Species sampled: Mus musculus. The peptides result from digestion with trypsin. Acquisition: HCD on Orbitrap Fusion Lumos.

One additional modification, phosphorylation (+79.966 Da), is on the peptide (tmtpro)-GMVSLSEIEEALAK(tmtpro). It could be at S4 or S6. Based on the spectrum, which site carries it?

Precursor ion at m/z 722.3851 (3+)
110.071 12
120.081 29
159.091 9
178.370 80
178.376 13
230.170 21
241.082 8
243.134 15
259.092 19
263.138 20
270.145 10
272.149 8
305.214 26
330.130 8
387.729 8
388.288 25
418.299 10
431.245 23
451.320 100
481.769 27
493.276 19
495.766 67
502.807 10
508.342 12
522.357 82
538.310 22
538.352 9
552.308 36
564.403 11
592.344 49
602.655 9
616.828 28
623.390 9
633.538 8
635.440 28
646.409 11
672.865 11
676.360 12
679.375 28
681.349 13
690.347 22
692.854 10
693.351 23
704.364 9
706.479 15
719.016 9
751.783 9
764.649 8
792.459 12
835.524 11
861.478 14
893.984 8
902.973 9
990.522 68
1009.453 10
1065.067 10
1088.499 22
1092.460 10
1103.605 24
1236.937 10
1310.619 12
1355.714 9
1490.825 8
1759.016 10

Result: site S6, (tmtpro)-GMVSLS(ph)EIEEALAK(tmtpro). Take b4 at 679.375 and b5 at 792.459: this evidence fits S6 and not S4.

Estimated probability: 99%
What each peak is: 305.214 (whole tag), 330.130 (internal-EEA), 451.320 (y1), 493.276 (b2), 522.357 (y2), 592.344 (b3), 635.440 (y3), 679.375 (b4), 706.479 (y4), 792.459 (b5), 835.524 (y5), 861.478 (b6-H3PO4), 990.522 (b7-H3PO4), 1088.499 (b7), 1103.605 (b8-H3PO4)